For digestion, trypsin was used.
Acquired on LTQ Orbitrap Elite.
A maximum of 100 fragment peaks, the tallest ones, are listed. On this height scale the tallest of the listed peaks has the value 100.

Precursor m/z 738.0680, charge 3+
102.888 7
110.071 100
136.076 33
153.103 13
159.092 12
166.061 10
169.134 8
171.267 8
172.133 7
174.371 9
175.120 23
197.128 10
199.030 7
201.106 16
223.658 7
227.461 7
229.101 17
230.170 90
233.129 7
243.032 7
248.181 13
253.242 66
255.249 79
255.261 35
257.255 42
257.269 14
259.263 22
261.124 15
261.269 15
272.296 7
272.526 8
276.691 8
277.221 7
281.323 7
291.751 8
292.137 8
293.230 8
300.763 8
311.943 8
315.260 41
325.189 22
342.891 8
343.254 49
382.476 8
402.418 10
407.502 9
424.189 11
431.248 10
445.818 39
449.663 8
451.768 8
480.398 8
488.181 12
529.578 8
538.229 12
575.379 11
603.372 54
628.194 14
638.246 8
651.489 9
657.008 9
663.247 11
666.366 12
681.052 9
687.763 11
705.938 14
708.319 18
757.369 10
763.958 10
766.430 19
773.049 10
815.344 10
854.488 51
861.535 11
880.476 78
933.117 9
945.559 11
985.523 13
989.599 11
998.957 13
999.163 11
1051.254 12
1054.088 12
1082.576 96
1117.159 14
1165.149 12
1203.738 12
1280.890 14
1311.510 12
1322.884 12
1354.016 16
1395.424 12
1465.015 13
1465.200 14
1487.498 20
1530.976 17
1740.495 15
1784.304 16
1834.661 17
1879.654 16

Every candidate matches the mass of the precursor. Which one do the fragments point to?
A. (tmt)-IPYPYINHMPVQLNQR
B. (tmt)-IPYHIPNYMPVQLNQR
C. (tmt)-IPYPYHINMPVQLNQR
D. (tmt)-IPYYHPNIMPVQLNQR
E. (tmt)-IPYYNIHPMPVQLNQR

E - (tmt)-IPYYNIHPMPVQLNQR. Matching b and y ions: 5 for A, 5 for B, 5 for C, 6 for D and 8 for E.

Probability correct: 99%
Labelled peaks: {"y1+": 175.12, "y7+": 854.49, "y8+": 985.52, "y9+": 1082.58, "b1+": 343.25, "b3+": 603.37, "b4+": 766.43, "b5+": 880.48, "a1+": 315.26, "a3+": 575.38, "int(PVQ)": 325.19, "int(PYY)": 424.19, "int(PYYN)": 538.23, "int(PMPVQL)": 666.37, "H immonium": 110.07, "Y immonium": 136.08, "whole tag": 230.17}